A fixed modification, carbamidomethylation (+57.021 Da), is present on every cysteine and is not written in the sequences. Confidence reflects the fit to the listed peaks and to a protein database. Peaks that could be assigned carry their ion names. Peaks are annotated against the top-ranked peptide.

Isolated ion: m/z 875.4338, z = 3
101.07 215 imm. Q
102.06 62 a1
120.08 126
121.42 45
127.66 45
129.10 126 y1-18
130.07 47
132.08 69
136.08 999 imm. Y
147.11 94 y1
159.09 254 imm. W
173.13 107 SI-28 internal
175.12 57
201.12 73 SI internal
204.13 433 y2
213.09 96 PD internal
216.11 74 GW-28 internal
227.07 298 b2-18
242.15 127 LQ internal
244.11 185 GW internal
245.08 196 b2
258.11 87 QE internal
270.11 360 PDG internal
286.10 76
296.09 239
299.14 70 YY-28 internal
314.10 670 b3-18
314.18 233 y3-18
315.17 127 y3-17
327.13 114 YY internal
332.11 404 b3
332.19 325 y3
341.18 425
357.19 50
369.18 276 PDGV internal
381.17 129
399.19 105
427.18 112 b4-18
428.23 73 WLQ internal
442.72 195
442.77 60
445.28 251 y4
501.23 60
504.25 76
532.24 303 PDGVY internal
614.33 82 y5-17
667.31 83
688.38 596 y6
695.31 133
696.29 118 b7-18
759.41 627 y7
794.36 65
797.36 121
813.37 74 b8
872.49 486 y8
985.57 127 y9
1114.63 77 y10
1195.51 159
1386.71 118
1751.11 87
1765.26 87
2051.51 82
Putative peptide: EDSIPDGVYYVGSQEIIAGWLQGK
Reliability: confident, 99%
Molecular formula: C119H178N28O39
Calculated monoisotopic mass: 2623.2806 Da
Mass error: -0.4 ppm
Share of listed intensity explained: 77%
Bond coverage: 12 of 23
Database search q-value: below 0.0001
Neutral mass: 2623.280 Da
Order taken from the database: E1-D2, I4-V8, Y9-Q14, G19-W20

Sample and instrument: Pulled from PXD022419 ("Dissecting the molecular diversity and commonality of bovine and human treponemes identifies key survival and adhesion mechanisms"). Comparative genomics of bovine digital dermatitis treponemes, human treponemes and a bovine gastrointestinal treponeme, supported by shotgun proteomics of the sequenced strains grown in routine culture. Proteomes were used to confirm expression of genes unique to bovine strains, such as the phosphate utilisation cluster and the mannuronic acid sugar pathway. Sample conditions: material: cell pellet. Cleavage enzyme: trypsin. Acquired on Q Exactive.